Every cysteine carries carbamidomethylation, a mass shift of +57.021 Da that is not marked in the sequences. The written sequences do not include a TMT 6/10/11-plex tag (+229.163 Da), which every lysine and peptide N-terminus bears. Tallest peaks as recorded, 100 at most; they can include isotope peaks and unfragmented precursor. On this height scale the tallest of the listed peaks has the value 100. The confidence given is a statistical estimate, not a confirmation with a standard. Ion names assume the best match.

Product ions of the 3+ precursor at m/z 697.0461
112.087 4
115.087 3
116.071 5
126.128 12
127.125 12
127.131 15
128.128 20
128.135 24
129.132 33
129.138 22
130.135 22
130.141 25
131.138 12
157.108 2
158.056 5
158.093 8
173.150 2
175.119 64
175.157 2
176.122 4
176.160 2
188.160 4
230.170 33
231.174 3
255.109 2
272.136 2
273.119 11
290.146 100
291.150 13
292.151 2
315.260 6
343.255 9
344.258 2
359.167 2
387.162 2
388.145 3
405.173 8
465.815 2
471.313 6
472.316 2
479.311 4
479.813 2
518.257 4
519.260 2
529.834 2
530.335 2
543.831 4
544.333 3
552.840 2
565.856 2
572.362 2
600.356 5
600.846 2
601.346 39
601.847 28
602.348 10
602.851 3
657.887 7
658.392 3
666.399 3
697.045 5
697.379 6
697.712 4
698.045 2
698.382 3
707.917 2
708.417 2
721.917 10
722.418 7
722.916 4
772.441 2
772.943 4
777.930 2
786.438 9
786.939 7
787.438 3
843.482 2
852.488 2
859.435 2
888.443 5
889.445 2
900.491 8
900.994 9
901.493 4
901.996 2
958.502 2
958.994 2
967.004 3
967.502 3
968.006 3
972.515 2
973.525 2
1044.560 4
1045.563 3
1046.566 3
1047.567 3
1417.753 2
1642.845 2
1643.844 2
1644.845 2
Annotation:
m/z 175.119: y1
m/z 290.146: y2
m/z 405.173: y3
m/z 518.257: y4
m/z 888.443: y7
m/z 343.255: b1
m/z 471.313: b2
m/z 600.356: b3
m/z 479.311: b4^2
m/z 543.831: b5^2
m/z 601.346: b6^2
m/z 657.887: b7^2
m/z 721.917: b8^2
m/z 786.438: b9^2
m/z 900.491: b11^2
m/z 157.108: y1-18
m/z 158.093: y1-17
m/z 272.136: y2-18
m/z 273.119: y2-17
m/z 387.162: y3-18
m/z 388.145: y3-17
m/z 777.930: b9-17^2
m/z 315.260: a1
m/z 572.362: a3
m/z 697.045: p^3
m/z 112.087: immonium R-17
m/z 230.170: tag ion
m/z 126.128: tag reporter
m/z 127.125: tag reporter
m/z 127.131: tag reporter
m/z 128.128: tag reporter
m/z 128.135: tag reporter
m/z 129.132: tag reporter
m/z 129.138: tag reporter
m/z 130.135: tag reporter
m/z 130.141: tag reporter
m/z 131.138: tag reporter
m/z 176.122: y1 iso1
m/z 231.174: tag ion iso1
m/z 291.150: y2 iso1
m/z 292.151: y2 iso2
m/z 344.258: b1 iso1
m/z 472.316: b2 iso1
m/z 479.813: b4^2 iso1
m/z 519.260: y4 iso1
m/z 544.333: b5^2 iso1
m/z 601.847: b6^2 iso1
m/z 602.348: b6^2 iso2
m/z 602.851: b6^2 iso3
m/z 658.392: b7^2 iso1
m/z 697.379: p^3 iso1
m/z 697.712: p^3 iso2
m/z 698.045: p^3 iso3
m/z 722.418: b8^2 iso1
m/z 722.916: b8^2 iso2
m/z 786.939: b9^2 iso1
m/z 787.438: b9^2 iso2
m/z 889.445: y7 iso1
m/z 900.994: b11^2 iso1
m/z 901.493: b11^2 iso2
m/z 901.996: b11^2 iso3
First choice: LQEKEDLQELN(deam)DR
Estimated confidence: 0.99
Formula: C83[13C]8H151N21[15N]2O32; Theoretical neutral mass: 2088.1105 Da; Bonds covered: 12 of 12; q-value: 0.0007; Source protein: Prelamin-A/C (Lmna, P48678); Taxon: Mus musculus; Observed mass: 2088.116 Da; Order not shown by the fragments: none

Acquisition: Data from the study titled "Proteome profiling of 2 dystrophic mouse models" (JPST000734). In terms of species, the sample is from Mus musculus. Experimental condition: strain: C57BL/6 background; material: tibialis anterior muscle; health: mixed: healthy and Duchenne muscular dystrophy models; multiplexed genotypes: wild type, mdx, mdx52 (3 mice each); fraction: IEF fraction 15. The peptides come from proteins digested with trypsin. Peptides were fragmented with HCD and the spectra were recorded on Q Exactive.